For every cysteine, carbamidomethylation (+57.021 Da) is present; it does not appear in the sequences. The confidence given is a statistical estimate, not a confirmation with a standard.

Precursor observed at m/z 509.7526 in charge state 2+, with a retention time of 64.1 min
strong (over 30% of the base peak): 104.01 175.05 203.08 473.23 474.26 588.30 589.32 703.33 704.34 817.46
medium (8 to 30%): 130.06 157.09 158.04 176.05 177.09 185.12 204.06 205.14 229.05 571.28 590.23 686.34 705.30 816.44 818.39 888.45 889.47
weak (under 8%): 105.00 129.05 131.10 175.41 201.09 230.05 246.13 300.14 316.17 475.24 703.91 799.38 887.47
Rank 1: MALDN[Deamidated]GGLAR
Conf.: 90%
Not ruled out: none
Elemental formula: C41H71N13O15S; Monoisotopic mass: 1017.4913 Da; Precursor error: -0.7 ppm; Backbone bonds with an ion: 6 of 9; Order taken from the database: G6-L8, A9-R10
What each peak is: y1-H2O = 157.09 | a2 or y1 = 175.05 | b2-H2O = 185.12 | b2 = 203.08 | y2-NH3 = 229.05 | y2 = 246.13 | b3 = 316.17 | y5 = 473.23 | y6-NH3 = 571.28 | y6 = 588.30 | y7-NH3 = 686.34 | y7 = 703.33 | y8-NH3 = 799.38 | y8 = 816.44 | y9 = 887.47

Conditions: organism=Mus musculus. Proteolytic enzyme: trypsin. MS2 resolution: low (0.5 m/z tolerance).